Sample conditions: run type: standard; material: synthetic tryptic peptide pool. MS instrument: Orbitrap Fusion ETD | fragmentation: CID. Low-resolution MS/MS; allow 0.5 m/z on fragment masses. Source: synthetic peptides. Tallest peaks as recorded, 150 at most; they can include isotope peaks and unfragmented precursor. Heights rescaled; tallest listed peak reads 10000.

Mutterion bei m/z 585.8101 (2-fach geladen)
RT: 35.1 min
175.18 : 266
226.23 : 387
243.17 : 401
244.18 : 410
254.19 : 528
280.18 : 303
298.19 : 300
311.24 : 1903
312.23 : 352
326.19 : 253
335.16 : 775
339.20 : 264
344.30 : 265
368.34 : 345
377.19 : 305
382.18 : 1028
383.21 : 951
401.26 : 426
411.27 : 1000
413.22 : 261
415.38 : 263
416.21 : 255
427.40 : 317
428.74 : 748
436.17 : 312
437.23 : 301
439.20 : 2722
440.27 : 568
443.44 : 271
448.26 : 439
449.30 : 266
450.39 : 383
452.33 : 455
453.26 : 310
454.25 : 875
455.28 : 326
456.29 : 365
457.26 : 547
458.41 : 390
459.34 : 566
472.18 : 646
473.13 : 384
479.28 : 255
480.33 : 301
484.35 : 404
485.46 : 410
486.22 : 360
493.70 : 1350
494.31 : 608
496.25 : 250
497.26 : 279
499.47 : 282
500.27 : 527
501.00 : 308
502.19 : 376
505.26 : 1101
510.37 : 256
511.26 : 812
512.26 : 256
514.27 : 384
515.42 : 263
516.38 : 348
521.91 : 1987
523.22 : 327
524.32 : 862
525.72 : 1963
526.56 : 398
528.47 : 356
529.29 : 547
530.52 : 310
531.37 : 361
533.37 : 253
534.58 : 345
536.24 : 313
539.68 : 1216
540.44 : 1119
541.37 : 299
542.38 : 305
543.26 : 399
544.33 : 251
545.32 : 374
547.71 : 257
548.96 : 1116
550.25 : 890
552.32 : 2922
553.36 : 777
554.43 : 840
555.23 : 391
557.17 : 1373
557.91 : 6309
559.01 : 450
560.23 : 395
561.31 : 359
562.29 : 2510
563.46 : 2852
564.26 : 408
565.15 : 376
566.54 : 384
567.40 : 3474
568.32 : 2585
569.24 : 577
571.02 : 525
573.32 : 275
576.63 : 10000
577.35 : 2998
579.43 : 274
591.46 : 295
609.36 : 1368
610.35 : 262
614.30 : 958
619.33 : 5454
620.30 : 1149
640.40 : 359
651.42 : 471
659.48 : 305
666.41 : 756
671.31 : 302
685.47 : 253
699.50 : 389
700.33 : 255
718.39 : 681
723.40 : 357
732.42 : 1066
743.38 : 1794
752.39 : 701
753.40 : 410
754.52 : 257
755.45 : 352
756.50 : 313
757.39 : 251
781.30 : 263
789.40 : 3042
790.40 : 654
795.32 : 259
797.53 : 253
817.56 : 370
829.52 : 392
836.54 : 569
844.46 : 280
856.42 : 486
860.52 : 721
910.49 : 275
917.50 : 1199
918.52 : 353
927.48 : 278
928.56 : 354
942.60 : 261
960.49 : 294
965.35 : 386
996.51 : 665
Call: unassigned
Observed mass: 1169.606 Da